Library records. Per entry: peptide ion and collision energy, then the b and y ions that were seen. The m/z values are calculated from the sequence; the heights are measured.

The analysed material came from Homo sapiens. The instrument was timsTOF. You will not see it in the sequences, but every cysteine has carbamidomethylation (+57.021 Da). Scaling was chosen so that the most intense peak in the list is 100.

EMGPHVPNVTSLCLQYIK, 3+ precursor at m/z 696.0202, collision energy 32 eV
423.2602 : 66 (y3)
431.6974 : 64 (b8^2+)
469.2624 : 88 (y7^2+)
481.2317 : 100 (b9^2+)
531.7555 : 79 (b10^2+)
551.3188 : 33 (y4)
552.2235 : 32 (b5)
651.2919 : 60 (b6)
664.4028 : 66 (y5)
824.4335 : 68 (y6)
862.3876 : 65 (b8)
913.4851 : 64 (y16^2+)
937.5176 : 48 (y7)
961.4560 : 52 (b9)
1024.5496 : 20 (y8)
1125.5973 : 66 (y9)

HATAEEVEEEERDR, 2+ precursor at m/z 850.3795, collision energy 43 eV
310.1510 : 100 (b3)
381.1881 : 38 (b4)
446.2470 : 68 (y3)
575.2896 : 60 (y4)
639.2733 : 78 (b6)
738.3417 : 49 (b7)
833.3748 : 59 (y6)
867.3843 : 47 (b8)
1254.5121 : 22 (b11)
1525.6401 : 14 (b13)
1562.6929 : 19 (y13)

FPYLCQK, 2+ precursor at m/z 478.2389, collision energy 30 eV
435.2020 : 100 (y3)
521.2758 : 48 (b4)
548.2861 : 68 (y4)
711.3494 : 96 (y5)
808.4022 : 29 (y6)

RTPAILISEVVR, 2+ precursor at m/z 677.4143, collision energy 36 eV
274.1874 : 87 (y2)
426.2459 : 69 (b4)
502.2984 : 41 (y4)
539.3300 : 55 (b5)
589.3304 : 100 (y5)
652.4141 : 65 (b6)
702.4145 : 39 (y6)
765.4981 : 48 (b7)
815.4985 : 67 (y7)
852.5302 : 10 (b8)
981.5728 : 69 (b9)
999.6197 : 23 (y9)
1080.6411 : 43 (b10)
1197.7201 : 38 (y11)

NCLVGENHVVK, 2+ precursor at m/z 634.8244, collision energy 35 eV
275.0808 : 67 (b2)
388.1649 : 100 (b3)
596.3515 : 65 (y5)
725.3940 : 25 (y6)
782.4155 : 94 (y7)
881.4839 : 49 (y8)
924.3992 : 50 (b8)
994.5680 : 56 (y9)

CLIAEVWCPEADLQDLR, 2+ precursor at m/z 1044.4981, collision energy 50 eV
274.1220 : 96 (b2)
387.2061 : 38 (b3)
458.2432 : 84 (b4)
531.2885 : 74 (y4)
587.2858 : 65 (b5)
644.3726 : 59 (y5)
686.3542 : 42 (b6)
1032.4641 : 62 (b8)
1056.5320 : 43 (y9)
1216.5626 : 100 (y10)
1402.6420 : 12 (y11)

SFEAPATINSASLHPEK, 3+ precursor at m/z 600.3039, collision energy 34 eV
312.1792 : 44 (y5^2+)
364.1503 : 100 (b3)
373.2082 : 30 (y3)
435.1874 : 23 (b4)
491.7513 : 67 (y9^2+)
510.2671 : 30 (y4)
532.2402 : 40 (b5)
598.8171 : 54 (y11^2+)
623.3511 : 39 (y5)
682.8621 : 32 (y13^2+)
704.3250 : 48 (b7)
710.3832 : 25 (y6)
781.4203 : 26 (y7)
868.4523 : 20 (y8)
931.4520 : 27 (b9)
982.4952 : 29 (y9)
1095.5793 : 21 (y10)
1267.6641 : 22 (y12)

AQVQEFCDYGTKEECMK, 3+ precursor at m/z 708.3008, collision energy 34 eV
278.1533 : 59 (y2)
299.1714 : 18 (b3)
427.2299 : 43 (b4)
438.1839 : 8 (y3)
556.2726 : 33 (b5)
573.2519 : 71 (y9^2+)
630.7654 : 45 (y10^2+)
696.2691 : 45 (y5)
703.3409 : 47 (b6)
710.7807 : 100 (y11^2+)
784.3149 : 85 (y12^2+)
824.3641 : 77 (y6)
848.8362 : 52 (y13^2+)
912.8655 : 57 (y14^2+)
962.3997 : 60 (y15^2+)
982.4332 : 34 (y8)
1026.4290 : 23 (y16^2+)
1145.4966 : 26 (y9)
1198.4834 : 27 (b10)
1260.5236 : 50 (y10)

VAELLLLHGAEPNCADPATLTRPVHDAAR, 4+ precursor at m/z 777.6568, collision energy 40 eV
300.1554 : 61 (b3)
317.1932 : 40 (y3)
413.2395 : 61 (b4)
511.7781 : 40 (y9^2+)
526.3235 : 70 (b5)
568.3202 : 58 (y10^2+)
618.8440 : 39 (y11^2+)
639.4076 : 37 (b6)
654.3625 : 38 (y12^2+)
668.3475 : 23 (y6)
702.8890 : 100 (y13^2+)
752.4916 : 24 (b7)
759.3927 : 24 (b14^2+)
760.4024 : 40 (y14^2+)
765.4002 : 45 (y7)
795.9210 : 55 (y15^2+)
875.9363 : 37 (y16^2+)
932.9578 : 30 (y17^2+)
981.4841 : 29 (y18^2+)
1017.6091 : 33 (b10)
1110.0348 : 52 (y21^2+)
1146.6517 : 20 (b11)
1178.5642 : 30 (y22^2+)
1235.1062 : 55 (y23^2+)

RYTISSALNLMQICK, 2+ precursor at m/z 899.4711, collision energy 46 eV
307.1435 : 74 (y2)
420.2275 : 46 (y3)
421.2194 : 100 (b3)
548.2861 : 62 (y4)
621.3355 : 56 (b5)
679.3266 : 63 (y5)
779.4046 : 32 (b7)
792.4106 : 94 (y6)
892.4887 : 79 (b8)
1006.5316 : 38 (b9)
1119.6157 : 46 (b10)
1250.6561 : 72 (b11)